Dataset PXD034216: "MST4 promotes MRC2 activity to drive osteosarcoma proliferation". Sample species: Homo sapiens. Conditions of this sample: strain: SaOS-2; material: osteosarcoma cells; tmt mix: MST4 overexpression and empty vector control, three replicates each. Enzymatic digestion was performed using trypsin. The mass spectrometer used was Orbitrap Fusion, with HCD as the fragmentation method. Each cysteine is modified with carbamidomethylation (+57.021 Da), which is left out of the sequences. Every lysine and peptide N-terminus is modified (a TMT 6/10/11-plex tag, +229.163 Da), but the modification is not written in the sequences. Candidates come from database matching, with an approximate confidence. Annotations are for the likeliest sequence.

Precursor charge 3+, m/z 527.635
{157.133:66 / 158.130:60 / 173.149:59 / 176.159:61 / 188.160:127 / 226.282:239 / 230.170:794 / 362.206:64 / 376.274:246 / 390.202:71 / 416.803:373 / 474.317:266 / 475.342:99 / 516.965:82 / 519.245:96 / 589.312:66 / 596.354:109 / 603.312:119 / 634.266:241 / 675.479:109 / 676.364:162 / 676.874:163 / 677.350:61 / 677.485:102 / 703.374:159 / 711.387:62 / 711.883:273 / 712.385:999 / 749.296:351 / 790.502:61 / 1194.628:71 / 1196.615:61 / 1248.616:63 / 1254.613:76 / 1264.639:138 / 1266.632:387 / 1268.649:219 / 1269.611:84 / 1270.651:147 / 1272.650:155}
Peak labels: 376.274 [y1], 475.342 [y2], 416.803 [y3^2], 474.317 [y4^2], 596.354 [y6^2], 390.202 [b1], 519.245 [b2], 634.266 [b3], 749.296 [b4], 603.312 [b6^2], 362.206 [a1], 230.170 [whole tag]
Putative IDs:
- CEDDKVK (prob. 99%)
Chemical formula: C59[13C]12H120N13[15N]3O21S
Monoisotopic mass: 1579.8848 Da
Share of listed intensity explained: 40%
Order not fixed by the main ion series: none